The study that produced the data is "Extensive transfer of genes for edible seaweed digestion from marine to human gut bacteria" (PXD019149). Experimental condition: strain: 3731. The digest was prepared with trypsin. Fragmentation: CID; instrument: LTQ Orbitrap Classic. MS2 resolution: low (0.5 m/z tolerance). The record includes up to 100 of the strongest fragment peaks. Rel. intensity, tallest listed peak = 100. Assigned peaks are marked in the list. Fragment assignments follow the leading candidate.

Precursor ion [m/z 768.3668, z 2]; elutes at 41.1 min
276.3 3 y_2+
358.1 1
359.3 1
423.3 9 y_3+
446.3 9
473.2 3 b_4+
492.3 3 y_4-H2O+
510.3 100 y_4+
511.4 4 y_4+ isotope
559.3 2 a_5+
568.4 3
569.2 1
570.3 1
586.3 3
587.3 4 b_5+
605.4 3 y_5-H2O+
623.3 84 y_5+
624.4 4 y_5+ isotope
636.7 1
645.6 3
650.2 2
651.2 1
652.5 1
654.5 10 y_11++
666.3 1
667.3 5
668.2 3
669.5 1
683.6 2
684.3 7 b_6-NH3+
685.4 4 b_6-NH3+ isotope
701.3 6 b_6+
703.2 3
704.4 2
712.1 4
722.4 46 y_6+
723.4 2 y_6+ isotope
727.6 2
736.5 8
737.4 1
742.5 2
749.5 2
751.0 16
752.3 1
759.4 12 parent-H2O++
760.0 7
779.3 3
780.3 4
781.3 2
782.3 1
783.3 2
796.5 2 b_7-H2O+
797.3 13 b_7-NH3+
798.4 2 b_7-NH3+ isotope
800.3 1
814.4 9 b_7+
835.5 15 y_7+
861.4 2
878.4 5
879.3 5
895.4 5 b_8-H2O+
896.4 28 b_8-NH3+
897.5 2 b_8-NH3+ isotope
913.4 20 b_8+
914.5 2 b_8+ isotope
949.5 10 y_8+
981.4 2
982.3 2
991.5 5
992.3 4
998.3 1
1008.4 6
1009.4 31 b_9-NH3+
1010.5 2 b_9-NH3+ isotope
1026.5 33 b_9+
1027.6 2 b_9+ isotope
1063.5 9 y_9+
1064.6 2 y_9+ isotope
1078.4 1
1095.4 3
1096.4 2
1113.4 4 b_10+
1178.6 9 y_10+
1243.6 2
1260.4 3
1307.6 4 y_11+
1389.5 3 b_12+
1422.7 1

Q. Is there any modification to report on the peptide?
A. Modified: yes (oxidation on M11).

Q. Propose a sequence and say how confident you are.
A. IDEDNNLVISM[Oxidation]EK
Chance of being right: 0.99